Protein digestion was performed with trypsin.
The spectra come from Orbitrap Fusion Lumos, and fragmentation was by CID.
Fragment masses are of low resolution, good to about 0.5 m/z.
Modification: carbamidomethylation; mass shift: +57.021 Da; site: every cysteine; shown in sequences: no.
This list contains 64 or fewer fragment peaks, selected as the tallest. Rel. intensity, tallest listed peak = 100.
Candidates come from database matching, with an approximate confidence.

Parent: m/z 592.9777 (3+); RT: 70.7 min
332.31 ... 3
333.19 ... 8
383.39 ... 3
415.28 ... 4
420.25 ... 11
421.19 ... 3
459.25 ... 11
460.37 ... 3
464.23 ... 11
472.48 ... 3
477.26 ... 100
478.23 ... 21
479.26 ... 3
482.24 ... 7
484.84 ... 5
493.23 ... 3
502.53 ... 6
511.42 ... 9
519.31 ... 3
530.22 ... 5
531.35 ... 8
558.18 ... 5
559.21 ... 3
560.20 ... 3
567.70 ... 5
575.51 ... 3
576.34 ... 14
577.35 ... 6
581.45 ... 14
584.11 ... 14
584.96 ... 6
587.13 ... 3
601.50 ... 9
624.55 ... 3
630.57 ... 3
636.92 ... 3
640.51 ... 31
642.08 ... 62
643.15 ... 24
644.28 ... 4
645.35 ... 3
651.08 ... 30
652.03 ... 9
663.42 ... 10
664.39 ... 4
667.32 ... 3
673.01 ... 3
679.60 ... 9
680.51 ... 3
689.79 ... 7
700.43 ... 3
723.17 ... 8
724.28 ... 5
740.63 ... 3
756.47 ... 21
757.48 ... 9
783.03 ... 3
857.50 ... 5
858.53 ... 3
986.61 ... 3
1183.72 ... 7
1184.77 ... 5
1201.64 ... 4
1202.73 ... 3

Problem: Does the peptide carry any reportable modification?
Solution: None.

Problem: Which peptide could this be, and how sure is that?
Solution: IGMLDLLTEQSVGSGTR
Match probability: 0.99
Alternatives: n/a

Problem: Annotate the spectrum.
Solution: y3 at 333.19; b4 at 415.28; y4 at 420.25; y4 13C at 421.19; y5-H2O at 459.25; y5-H2O 13C at 460.37; y5 at 477.26; y5 13C at 478.23; y10^2+ at 511.42; b5 at 530.22; y6 at 576.34; y6 13C at 577.35; b11^2+ at 601.50; y12^2+ at 624.55; b12-H2O^2+ at 642.08; b12^2+ at 651.08; y7 at 663.42; y7 13C at 664.39; b13^2+ at 679.60; b7 at 756.47; b7 13C at 757.48; b8 at 857.50; b8 13C at 858.53; b9 at 986.61; b11 at 1201.64; b11 13C at 1202.73

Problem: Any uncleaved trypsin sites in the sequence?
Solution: Missed cleavages: none.

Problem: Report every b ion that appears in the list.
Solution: b4, b5, b7, b8, b9, b11, b12 and b13.

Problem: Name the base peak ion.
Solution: What appears at m/z 477.26 is y5, namely the last 5 residues (GSGTR), charge 1+.